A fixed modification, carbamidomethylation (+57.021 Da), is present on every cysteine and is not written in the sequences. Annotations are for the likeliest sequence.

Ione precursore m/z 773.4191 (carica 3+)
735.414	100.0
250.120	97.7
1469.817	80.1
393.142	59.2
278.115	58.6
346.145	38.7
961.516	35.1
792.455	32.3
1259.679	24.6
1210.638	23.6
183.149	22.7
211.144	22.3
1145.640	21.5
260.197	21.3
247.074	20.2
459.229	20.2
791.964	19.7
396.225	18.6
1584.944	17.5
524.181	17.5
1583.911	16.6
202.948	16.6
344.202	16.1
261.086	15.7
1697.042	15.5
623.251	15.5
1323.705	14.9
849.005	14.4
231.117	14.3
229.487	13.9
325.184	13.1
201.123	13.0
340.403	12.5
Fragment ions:
mz,ion
183.149,LP-CO internal
201.123,LS internal
211.144,LP internal
231.117,MV internal
247.074,DM internal
250.120,a2
260.197,y2
261.086,b2-NH3
278.115,b2
325.184,PIN internal
344.202,MVI internal
346.145,DMV internal
393.142,b3
396.225,PINA internal
459.229,DMVI internal
524.181,b4
623.251,b5
735.414,y13++
791.964,y14++
961.516,y8
1145.640,y10
1259.679,y11
1469.817,y13
Top hit: NYDMVILPINALSELKEDIK, probability 0.99
Elemental formula: C104H172N24O33S | Calculated mass: 2317.2239 Da | Error: +5.0 ppm | Backbone bonds with an ion: 10 of 19 | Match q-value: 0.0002 | Neutral mass: 2317.235 Da | Residues whose order the peaks leave open: N1-Y2, P8-I9, A11-L12, S13-D18, I19-K20

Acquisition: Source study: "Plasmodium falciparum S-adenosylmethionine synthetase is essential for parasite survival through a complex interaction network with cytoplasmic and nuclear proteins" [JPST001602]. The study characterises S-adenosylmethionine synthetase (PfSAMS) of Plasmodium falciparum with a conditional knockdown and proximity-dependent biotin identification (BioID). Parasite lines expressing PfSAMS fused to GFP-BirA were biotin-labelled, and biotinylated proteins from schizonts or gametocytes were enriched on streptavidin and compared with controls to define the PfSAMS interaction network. The sample: organism: Plasmodium falciparum; strain: NF54; extract: streptavidin pull-down of biotinylated proteins; method: nanoLC-MS/MS Orbitrap Exploris 480 DDA positive mode. Peptides were generated by digestion with trypsin. The method of fragmentation was HCD.